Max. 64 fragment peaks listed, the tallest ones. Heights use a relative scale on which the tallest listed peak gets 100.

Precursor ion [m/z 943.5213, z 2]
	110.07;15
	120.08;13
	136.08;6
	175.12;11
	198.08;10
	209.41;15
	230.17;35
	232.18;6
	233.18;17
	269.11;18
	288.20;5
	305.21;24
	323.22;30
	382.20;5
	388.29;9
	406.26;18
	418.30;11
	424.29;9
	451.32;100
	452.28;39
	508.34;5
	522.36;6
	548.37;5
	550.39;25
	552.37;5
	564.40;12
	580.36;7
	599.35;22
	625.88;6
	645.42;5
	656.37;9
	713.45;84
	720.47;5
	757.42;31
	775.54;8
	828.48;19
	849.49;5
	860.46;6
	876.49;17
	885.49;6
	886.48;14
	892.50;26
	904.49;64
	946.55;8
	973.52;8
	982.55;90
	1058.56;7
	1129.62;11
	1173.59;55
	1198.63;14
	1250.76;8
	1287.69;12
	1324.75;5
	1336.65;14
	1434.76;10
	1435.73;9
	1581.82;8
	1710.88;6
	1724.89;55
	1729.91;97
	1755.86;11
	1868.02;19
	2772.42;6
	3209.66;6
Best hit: (tmtpro)-FFGTFPGN(deam)YVK(tmtpro)
Certainty: 99%
Mods: a TMTpro tag on the N-terminus, deamidation on N8 and a TMTpro tag on K11; Elemental formula: C80[13C]14H134N14[15N]4O22; Monoisotopic mass: 1885.0271 Da; Intensity explained: 55%; From protein: Sorbin and SH3 domain-containing protein 2 isoform X1 (SORBS2, A0A9F5MUI1); Protein positions: 1249-1259; Order not fixed by the main ion series: none
Peak identities:
m/z 120.08: Imm-F
m/z 136.08: Imm-Y
m/z 305.21: intact tag
m/z 424.29: a1
m/z 451.32: y1
m/z 452.28: b1
m/z 550.39: y2
m/z 599.35: b2
m/z 656.37: b3
m/z 713.45: y3
m/z 757.42: b4
m/z 828.48: y4
m/z 876.49: a5
m/z 885.49: y5
m/z 886.48: b5-H2O
m/z 904.49: b5
m/z 982.55: y6
m/z 1058.56: b7
m/z 1129.62: y7
m/z 1173.59: b8
m/z 1287.69: y9
m/z 1336.65: b9
m/z 1434.76: y10
m/z 1435.73: b10

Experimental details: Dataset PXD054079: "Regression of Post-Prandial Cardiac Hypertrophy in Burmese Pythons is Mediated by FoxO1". Sample from Python bivittatus. Sample details: material: heart ventricle tissue; mixed: pooled feeding timepoints (TMT multiplex). The proteins were cleaved with trypsin. The peptides were measured on Q Exactive HF-X. Fragment peaks have been charge-reduced to 1+ wherever their charge could be determined.